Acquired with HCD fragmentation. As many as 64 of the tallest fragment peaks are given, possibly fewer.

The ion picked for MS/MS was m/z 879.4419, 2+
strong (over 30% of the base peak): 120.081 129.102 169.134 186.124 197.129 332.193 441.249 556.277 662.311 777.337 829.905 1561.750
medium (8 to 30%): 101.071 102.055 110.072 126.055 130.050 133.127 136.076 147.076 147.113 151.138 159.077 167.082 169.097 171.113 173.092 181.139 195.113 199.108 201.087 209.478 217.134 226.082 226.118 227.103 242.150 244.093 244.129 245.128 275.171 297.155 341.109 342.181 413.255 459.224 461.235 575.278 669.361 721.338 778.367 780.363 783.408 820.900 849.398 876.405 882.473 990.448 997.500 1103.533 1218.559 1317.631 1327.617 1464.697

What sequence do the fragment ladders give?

The neutral mass calculated from the precursor m/z 879.4419 and charge 2+ is 1756.869 Da.

y fragments, read from the C-terminus, starting with one water and one proton (19.018):
y1 147.076: +128.058 = Q
y2 275.171: +128.095 = K
y3 332.193: +57.022 = G
y4 461.235: +129.042 = E
y5 575.278: +114.043 = N
y6 662.311: +87.033 = S
y7 777.337: +115.026 = a mass that would fit D
y8 876.405: +99.068 = V
y9 990.448: +114.043 = N
y10 1103.533: +113.085 = L/I
y11 1218.559: +115.026 = D
y12 1317.631: +99.072 = V
y13 1464.697: +147.066 = F
y14 1561.750: +97.053 = P
What is left from the last y ion to MH+: 196.13 = a mass that would fit P + V

b-ion series, N-terminus onward, starting at 1.007 (a proton):
b2 197.129: +196.122 = a mass that would fit P + V
b4 441.249: +244.120 = a mass that would fit F + P, or L/I + M
b? 882.473: +441.224 = unidentified residues

The steps fix (196.122 Da)PFVDLNV(115.026 Da)SNEGKQ, where a mass stands for residues that they leave open. Mass does not tell L from I, so L stands for either.

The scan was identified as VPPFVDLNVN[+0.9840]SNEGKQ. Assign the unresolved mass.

- VP: calculated 196.121, observed 196.122
- N[+0.9840]: calculated 115.027, observed 115.026
Calculated mass 1756.863 Da; observed 1756.869 Da.

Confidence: 0.99
What each peak is: a2 (169.134); y15(2+) (829.905); y14 (1561.750); y7 (777.337); b2 (197.129); y6 (662.311); int(GK) (186.124); b4 (441.249); F immonium (120.081); y3 (332.193); int(PPFVD) (556.277); b8 (882.473); y1 (147.076); y11 (1218.559); y9 (990.448); E immonium (102.055); int(PF-CO) (217.134); int(NE) (244.093); y10 (1103.533); a4 (413.255); int(PFVD) (459.224); int(PF) (245.128); int(PPF) (342.181); y12 (1317.631); y8 (876.405); y2 (275.171); int(PPFVDL) (669.361); Q immonium (101.071); y1-NH3 (130.050); y4 (461.235); y13 (1464.697); y5 (575.278); y15-H2O(2+) (820.900); int(PP) (195.113); int(NE-H2O) (226.082)